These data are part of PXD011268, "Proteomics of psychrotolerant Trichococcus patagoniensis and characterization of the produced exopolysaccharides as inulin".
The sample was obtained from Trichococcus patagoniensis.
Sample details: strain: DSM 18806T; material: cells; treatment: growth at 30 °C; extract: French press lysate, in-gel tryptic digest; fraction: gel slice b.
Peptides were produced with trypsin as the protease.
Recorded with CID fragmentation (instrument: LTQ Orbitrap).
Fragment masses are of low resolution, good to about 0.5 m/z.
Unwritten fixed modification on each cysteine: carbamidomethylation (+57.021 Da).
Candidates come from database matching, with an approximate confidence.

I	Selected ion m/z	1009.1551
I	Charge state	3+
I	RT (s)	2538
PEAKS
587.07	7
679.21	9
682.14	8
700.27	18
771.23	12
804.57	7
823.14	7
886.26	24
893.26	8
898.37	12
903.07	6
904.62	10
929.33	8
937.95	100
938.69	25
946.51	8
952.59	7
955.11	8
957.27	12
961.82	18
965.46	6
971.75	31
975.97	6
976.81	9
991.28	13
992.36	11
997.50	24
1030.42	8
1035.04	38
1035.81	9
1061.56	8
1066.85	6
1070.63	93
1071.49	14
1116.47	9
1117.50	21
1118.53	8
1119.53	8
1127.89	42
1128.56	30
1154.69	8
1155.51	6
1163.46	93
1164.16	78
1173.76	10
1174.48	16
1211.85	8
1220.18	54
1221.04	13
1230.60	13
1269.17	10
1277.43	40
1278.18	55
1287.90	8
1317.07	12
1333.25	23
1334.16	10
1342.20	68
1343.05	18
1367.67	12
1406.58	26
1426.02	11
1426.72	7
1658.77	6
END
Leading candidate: LTKEDIADAFNYNYHLSHVDEVFER
Assignment confidence: 0.99
Modifications: none | Chemical formula: C136H197N35O44 | Theoretical neutral mass: 3024.4254 Da | Mass error: +6.0 ppm | Bonds covered: 21 of 24 | Protein: Adenylosuccinate lyase (C8U37_11340, A0A2T5IIG7) | Species: Trichococcus patagoniensis | Neutral mass: 3024.443 Da | Order taken from the database: N13-Y14, E21-V22, F23-E24
Peak identities:
ion	m/z
y5+	679.21
y7+	893.26
y8+	1030.42
y9+	1117.50
y10+	1230.60
y11+	1367.67
y13++	823.14
y14++	904.62
y15++	961.82
y16++	1035.04
y17++	1070.63
y18++	1127.89
y19++	1163.46
y20++	1220.18
y21++	1277.43
y22++	1342.20
y23++	1406.58
y23+++	937.95
y24+++	971.75
b5+	587.07
b6+	700.27
b7+	771.23
b8+	886.26
b9+	957.27
b14+	1658.77
b15++	898.37
b16++	955.11
b18++	1066.85
b19++	1116.47
b20++	1174.48
b22++	1287.90
b24++	1426.02
y15-H2O++	952.59
y17-H2O++	1061.56
y22-H2O++	1333.25
a9+	929.33
b6-H2O+ or b12-H2O++	682.14
y9+ iso1	1118.53